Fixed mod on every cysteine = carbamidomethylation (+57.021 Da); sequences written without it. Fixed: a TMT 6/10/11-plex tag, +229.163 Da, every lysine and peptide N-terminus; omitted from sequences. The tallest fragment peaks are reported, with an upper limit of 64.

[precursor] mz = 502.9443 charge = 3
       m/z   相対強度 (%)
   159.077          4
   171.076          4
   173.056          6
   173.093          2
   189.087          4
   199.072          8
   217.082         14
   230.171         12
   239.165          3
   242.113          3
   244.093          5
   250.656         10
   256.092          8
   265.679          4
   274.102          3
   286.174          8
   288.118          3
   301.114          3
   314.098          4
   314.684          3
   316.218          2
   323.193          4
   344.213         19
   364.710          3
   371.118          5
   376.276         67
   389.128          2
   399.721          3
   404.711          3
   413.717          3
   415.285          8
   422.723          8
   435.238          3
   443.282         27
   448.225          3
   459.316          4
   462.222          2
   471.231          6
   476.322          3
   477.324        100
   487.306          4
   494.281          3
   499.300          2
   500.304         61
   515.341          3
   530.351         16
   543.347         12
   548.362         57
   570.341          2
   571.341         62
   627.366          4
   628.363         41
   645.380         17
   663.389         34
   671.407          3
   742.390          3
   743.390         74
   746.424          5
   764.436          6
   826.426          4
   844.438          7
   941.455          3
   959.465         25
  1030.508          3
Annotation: 173.056 = GD internal, 173.093 = AT internal, 189.087 = DT-CO internal, 199.072 = DT-H2O internal, 217.082 = DT internal, 230.171 = cleaved tag, 239.165 = y2^2, 244.093 = AGD internal, 256.092 = GDT-H2O internal, 265.679 = y3-H2O^2, 274.102 = GDT internal, 288.118 = TDA internal, 301.114 = GAGD internal, 316.218 = a1, 323.193 = y4-H2O^2, 344.213 = b1, 376.276 = y1, 415.285 = a2, 443.282 = b2, 459.316 = y2-H2O, 477.324 = y2, 500.304 = b3, 530.351 = y3-H2O, 543.347 = a4, 548.362 = y3, 571.341 = b4, 628.363 = b5, 645.380 = y4-H2O, 663.389 = y4, 743.390 = b6, 746.424 = y5-H2O, 764.436 = y5, 826.426 = b7-H2O, 844.438 = b7, 941.455 = b8-H2O, 959.465 = b8, 1030.508 = b9
Sequence: NVGAGDTDATK
Match confidence: 0.99
Alternatives: n/a
Modified residues: only the fixed ones | Molecular formula: C57[13C]8H109N15[15N]2O23 | Calculated mass: 1505.8091 Da | Backbone bonds with an ion: 10 of 10 | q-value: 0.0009 | Neutral mass: 1505.811 Da | Residues the ladder does not order: none

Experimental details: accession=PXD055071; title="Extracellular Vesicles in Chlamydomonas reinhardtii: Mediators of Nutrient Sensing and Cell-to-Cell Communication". Species: Chlamydomonas reinhardtii. Conditions of this sample: material: extracellular vesicles from culture medium. Proteins were cut into peptides with trypsin. The instrument was Orbitrap Fusion, and the fragmentation method was HCD.